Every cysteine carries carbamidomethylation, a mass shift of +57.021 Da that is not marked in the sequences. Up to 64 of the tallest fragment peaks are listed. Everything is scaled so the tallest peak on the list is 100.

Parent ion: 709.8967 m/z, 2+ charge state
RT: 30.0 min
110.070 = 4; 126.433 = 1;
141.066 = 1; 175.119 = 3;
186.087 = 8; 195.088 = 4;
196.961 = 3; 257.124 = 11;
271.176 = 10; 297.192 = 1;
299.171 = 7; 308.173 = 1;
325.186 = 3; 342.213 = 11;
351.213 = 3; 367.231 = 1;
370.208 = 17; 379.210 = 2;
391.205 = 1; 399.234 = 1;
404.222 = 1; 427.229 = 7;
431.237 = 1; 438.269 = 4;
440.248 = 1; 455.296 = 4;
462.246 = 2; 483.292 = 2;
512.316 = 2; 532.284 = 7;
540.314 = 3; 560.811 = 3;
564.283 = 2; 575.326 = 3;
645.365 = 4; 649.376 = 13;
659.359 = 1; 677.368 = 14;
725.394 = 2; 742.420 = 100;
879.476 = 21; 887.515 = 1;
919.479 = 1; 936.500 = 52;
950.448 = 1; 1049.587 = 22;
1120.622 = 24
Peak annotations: y1 at 175.119, y4 at 404.222, y6 at 532.284, y7 at 645.365, y8 at 742.420, y9 at 879.476, y9^2+ at 440.248, y10 at 936.500, y11 at 1049.587, y12 at 1120.622, y12^2+ at 560.811, b3 at 186.087, b4 at 299.171, b5 at 370.208, b6 at 483.292, b7 at 540.314, b8 at 677.368, b10 at 887.515, y8-NH3 at 725.394, y9-H2O^2+ at 431.237, y10-NH3 at 919.479, b8-H2O at 659.359, a4 at 271.176, a5 at 342.213, a6 at 455.296, a7 at 512.316, a8 at 649.376, internal GH at 195.088, internal LGH at 308.173, internal ALGH at 379.210, imm. H at 110.070
What it could be:
#1 GGAIALGHPLGATGAR (confident)
PTMs: none
Formula: C61H103N21O18
Mass error: -0.1 ppm
Bonds covered: 10 of 15
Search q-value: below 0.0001
Measured neutral mass: 1417.779 Da
Residues the ladder does not order: G1-A3, G11-A12, T13-A15

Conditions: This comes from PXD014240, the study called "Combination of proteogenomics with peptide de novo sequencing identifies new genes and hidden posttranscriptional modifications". The material is from Sordaria macrospora. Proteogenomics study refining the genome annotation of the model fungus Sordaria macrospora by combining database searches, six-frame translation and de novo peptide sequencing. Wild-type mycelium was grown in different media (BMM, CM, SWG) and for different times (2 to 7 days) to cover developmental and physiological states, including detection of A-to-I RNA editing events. Sample conditions: strain: R19027 (wild type); genotype: wild type; genome: PRJNA391581; material: mycelium; time: 7 days; medium: BMM liquid medium; method: trypsin digestion, pH 8. Proteins were cut into peptides with trypsin.